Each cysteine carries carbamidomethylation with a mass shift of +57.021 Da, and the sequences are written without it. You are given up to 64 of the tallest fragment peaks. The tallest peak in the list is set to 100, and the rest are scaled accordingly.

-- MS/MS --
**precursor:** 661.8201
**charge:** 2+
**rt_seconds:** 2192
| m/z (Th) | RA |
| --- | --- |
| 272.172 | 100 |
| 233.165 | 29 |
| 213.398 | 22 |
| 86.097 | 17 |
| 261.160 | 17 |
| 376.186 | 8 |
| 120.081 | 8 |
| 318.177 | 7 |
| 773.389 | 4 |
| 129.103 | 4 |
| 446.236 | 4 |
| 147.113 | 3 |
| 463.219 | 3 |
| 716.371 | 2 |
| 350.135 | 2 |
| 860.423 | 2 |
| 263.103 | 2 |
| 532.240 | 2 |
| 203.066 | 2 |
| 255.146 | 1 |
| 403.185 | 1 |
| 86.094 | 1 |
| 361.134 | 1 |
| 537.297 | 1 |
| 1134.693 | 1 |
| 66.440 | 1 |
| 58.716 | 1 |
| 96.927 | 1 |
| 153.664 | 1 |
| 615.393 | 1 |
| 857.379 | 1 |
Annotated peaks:
147.113 → y1
318.177 → y3
446.236 → y4
716.371 → y7
773.389 → y8
860.423 → y9
261.160 → b2
376.186 → b3
463.219 → b4
129.103 → y1-H2O
532.240 → b5-H2O
233.165 → a2
203.066 → internal DS
263.103 → internal FD
350.135 → internal FDS
86.097 → imm. L/I
120.081 → imm. F
Candidate: LFDSSGGNVQGNK (firm)
Modifications: none
Calculated monoisotopic mass: 1321.6262 Da
Precursor mass error: -0.5 ppm
Bonds covered: 8 of 12
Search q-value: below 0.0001
Protein: Beta-flanking protein (CNAG_04566, J9VW57)
Position in protein: 228-240
Taxon: Cryptococcus neoformans
Observed mass: 1321.626 Da

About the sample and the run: The biological source of the sample is Cryptococcus neoformans VNI. Sample details: strain: clinical isolate 2807 (VNI); material: cytoplasmic protein extract of yeast cells; medium: minimal medium. Enzyme used for proteolysis: trypsin. The experiment used Q Exactive HF as its mass spectrometer.